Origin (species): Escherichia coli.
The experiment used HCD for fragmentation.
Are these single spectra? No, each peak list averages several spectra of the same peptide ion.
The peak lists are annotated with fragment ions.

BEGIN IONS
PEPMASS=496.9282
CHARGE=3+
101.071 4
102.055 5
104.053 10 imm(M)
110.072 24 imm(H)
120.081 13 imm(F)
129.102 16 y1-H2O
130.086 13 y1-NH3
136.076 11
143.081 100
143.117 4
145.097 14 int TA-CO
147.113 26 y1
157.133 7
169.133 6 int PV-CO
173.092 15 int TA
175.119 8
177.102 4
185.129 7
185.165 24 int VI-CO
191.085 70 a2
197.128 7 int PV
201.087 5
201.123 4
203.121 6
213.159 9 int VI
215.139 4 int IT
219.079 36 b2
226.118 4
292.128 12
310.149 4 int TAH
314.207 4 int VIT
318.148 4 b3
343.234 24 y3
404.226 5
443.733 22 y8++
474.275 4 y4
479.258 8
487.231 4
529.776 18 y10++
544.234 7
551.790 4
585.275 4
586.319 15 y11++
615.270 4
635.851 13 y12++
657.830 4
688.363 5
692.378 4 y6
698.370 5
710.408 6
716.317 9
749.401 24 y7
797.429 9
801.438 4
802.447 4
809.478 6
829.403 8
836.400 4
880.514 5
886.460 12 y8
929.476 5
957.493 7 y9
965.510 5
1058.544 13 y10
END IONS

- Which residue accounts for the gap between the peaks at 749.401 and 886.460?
  The residue mass of histidine (H) is 137.059, which matches the gap of 137.059.

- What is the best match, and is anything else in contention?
  SMVITAHGFAMPVK (very strong, 99%)

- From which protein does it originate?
  Formate hydrogenlyase subunit 3 (hycC, P16429), residues 544 to 557.

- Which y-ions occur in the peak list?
  y1, y3, y4, y6, y7, y8, y9, y10, y11 and y12.

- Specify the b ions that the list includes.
  b2 and b3.

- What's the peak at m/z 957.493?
  The peak at m/z 957.493 comes from y9, that is, the last 9 residues (AHGFAMPVK), charge 1+.